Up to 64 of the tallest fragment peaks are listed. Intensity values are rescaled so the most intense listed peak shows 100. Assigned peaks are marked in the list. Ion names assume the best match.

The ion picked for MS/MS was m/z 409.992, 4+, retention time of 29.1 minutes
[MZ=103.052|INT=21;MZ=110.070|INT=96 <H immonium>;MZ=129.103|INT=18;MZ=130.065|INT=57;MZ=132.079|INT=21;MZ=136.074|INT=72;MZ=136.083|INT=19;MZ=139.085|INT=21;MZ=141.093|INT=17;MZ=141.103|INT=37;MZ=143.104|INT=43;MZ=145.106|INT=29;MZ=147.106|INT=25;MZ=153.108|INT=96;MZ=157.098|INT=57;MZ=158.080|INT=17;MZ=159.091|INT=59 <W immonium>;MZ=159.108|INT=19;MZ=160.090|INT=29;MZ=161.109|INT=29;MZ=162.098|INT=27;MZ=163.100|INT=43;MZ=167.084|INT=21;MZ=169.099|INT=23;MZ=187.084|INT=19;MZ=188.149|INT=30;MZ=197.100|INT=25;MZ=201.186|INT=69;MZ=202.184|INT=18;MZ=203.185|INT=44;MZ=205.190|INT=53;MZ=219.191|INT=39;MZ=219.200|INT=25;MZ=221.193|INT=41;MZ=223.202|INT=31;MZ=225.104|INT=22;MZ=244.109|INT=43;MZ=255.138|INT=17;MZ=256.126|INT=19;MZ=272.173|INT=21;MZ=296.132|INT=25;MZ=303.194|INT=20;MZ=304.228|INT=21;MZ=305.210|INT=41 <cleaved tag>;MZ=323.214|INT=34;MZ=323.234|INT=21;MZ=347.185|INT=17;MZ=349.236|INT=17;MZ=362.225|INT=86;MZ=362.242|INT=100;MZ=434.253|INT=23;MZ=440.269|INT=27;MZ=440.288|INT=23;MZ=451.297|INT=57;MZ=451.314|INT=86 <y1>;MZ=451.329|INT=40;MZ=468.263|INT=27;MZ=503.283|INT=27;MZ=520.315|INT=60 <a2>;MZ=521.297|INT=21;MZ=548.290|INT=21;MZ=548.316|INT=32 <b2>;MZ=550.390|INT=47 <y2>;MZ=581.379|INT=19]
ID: [+304.2054]-GWFPASHVK[+304.2054]
Certainty: 90%
Modified residues: an iTRAQ 8-plex tag on the N-terminus and an iTRAQ 8-plex tag on K9 | Formula: C64[13C]14H117N19[15N]2O17 | Intensity explained: 18% | Cleavages seen: 3 of 8 | Protein: Intersectin 2 (ITSN2, A0ABI7WXV8) | Organism: Felis catus | Neutral mass: 1635.939 Da | Order not fixed by the main ion series: G1-W2, F3-H7

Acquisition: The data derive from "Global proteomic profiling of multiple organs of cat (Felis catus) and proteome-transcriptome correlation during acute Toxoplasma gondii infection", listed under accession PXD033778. Species sampled: Felis catus. Sample details: time: 7 days post-infection. Protein digestion was performed with trypsin. Acquisition instrument: TripleTOF 5600.